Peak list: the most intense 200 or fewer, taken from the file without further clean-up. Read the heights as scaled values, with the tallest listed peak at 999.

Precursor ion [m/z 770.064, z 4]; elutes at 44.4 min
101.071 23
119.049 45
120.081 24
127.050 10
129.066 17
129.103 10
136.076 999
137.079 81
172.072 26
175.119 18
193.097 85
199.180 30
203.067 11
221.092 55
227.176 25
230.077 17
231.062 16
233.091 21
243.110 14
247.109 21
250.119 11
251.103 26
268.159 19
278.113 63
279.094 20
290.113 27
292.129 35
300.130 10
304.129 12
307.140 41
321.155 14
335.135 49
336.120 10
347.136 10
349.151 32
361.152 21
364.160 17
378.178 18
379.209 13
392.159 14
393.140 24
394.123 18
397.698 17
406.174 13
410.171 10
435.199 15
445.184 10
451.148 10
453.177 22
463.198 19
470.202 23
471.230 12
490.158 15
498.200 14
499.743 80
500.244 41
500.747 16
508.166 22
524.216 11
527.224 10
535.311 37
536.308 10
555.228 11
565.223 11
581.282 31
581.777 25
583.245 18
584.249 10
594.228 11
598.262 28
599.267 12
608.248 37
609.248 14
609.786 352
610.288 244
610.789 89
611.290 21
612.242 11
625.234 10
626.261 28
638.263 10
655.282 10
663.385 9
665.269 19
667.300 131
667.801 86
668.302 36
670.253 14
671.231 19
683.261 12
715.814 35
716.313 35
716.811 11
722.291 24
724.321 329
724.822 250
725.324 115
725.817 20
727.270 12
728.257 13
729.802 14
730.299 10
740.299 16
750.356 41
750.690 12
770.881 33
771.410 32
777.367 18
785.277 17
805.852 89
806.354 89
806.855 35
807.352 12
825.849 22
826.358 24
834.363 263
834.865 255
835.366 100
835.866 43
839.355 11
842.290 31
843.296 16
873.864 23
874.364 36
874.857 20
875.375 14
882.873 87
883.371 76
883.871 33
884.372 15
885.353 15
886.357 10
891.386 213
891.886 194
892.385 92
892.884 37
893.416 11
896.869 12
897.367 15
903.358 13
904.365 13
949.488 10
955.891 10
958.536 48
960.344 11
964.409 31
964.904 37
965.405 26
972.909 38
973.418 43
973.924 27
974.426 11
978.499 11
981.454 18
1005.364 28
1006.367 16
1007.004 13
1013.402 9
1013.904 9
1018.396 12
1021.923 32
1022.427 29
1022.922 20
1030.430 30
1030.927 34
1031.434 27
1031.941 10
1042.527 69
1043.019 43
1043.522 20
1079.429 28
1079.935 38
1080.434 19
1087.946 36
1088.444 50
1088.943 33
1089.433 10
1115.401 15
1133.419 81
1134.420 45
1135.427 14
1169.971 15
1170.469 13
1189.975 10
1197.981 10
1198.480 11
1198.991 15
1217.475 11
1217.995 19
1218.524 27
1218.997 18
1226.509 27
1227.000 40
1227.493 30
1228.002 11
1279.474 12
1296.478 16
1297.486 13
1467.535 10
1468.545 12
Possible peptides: {"GAYGGGYGGYDDYNGYNDGYGFGSDRFGR": "almost certain"}
Modified residues: none; Elemental formula: C136H173N37O47; Monoisotopic mass: 3076.2285 Da; Protein: Heterogeneous nuclear ribonucleoprotein H (HNRNPH1, P31943); Position in protein: 234-262; Species: Homo sapiens; Observed mass: 3076.227 Da
Peak assignments: y1 +R at 175.119, y3 +FG at 379.209, y4 +R at 535.311, y4^2+ at 268.159, y7^2+ +GSD at 397.698, y8^2+ +F at 471.230, y9^2+ +G at 499.743, y10^2+ +Y at 581.282, y11^2+ +G at 609.786, y12^2+ +D at 667.300, y13^2+ +N at 724.321, y14^2+ +Y at 805.852, y15^2+ +G at 834.363, y16^2+ +N at 891.386, y17^2+ +Y at 972.909, y18^2+ +D at 1030.430, y19^2+ +D at 1087.946, y21^2+ +GY at 1197.981, y22^2+ +G at 1226.509, b2 +GA at 129.066, b3 +Y at 292.129, b4 +G at 349.151, b5 +G at 406.174, b6 +G at 463.198, b7 +Y at 626.261, b9 +GG at 740.299, b10 +Y at 903.358, b11 +D at 1018.396, b12 +D at 1133.419, b13 +Y at 1296.478, b15 +NG at 1467.535, y7-NH3 at 777.367, y9-NH3 at 981.454, y13-NH3^2+ at 715.814, y15-NH3^2+ at 825.849, y16-NH3^2+ at 882.873, y17-NH3^2+ at 964.409, y18-NH3^2+ at 1021.923, y19-NH3^2+ at 1079.429, y22-NH3^2+ at 1217.995, b6-H2O at 445.184, b7-H2O at 608.248, b8-H2O at 665.269, b9-H2O at 722.291, b10-H2O at 885.353, b12-H2O at 1115.401, a2 at 101.071, a4 at 321.155, a5 at 378.178, a6 at 435.199, a7 at 598.262, a10 at 875.375, internal-NG at 172.072, internal-YG-CO at 193.097, internal-SD at 203.067, internal-YG at 221.092, internal-ND at 230.077, internal-DD at 231.062, internal-YN-CO at 250.119, internal-YN at 278.113, internal-YNG at 335.135, internal-GYD at 336.120, internal-DYN at 393.140, internal-YDD at 394.123, internal-GYDD at 451.148, internal-YNGY at 498.200, internal-DDYN at 508.166, F immonium at 120.081, Y immonium at 136.076, Y immonium iso1 at 137.079, y9^2+ iso1 at 500.244, y9^2+ iso2 at 500.747, a7 iso1 at 599.267, b7-H2O iso1 at 609.248, y11^2+ iso1 at 610.288, y11^2+ iso2 at 610.789, y11^2+ iso3 at 611.290, y12^2+ iso1 at 667.801, y12^2+ iso2 at 668.302, y13-NH3^2+ iso1 at 716.313, y13-NH3^2+ iso2 at 716.811, y13^2+ iso1 at 724.822, y13^2+ iso2 at 725.324, y14^2+ iso1 at 806.354, y14^2+ iso2 at 806.855, y14^2+ iso3 at 807.352, y15-NH3^2+ iso1 at 826.358, y15^2+ iso1 at 834.865, y15^2+ iso2 at 835.366, y15^2+ iso3 at 835.866, y16-NH3^2+ iso1 at 883.371, y16-NH3^2+ iso2 at 883.871, y16-NH3^2+ iso3 at 884.372, b10-H2O iso1 at 886.357, y16^2+ iso1 at 891.886, y16^2+ iso2 at 892.385, y16^2+ iso3 at 892.884, b10 iso1 at 904.365, y17-NH3^2+ iso1 at 964.904, y17-NH3^2+ iso2 at 965.405, y17^2+ iso1 at 973.418, y17^2+ iso2 at 973.924, y17^2+ iso3 at 974.426, y18-NH3^2+ iso1 at 1022.427, y18-NH3^2+ iso2 at 1022.922, y18^2+ iso1 at 1030.927, y18^2+ iso2 at 1031.434, y18^2+ iso3 at 1031.941, y19-NH3^2+ iso1 at 1079.935, y19-NH3^2+ iso2 at 1080.434, y19^2+ iso1 at 1088.444, y19^2+ iso2 at 1088.943, b12 iso1 at 1134.420, b12 iso2 at 1135.427, y21^2+ iso1 at 1198.480, y21^2+ iso2 at 1198.991, b13 iso1 at 1297.486, b15 iso1 at 1468.545

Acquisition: Sample: Homo sapiens. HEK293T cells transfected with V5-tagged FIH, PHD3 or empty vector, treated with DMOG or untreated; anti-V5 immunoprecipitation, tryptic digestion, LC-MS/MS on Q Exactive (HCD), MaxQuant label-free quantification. Sample conditions: strain: HEK293T; medium: DMEM with 10% fetal calf serum and 2 mM glutamine; method: Q Exactive, HCD, label-free. The protease here was trypsin. Fragmented using HCD.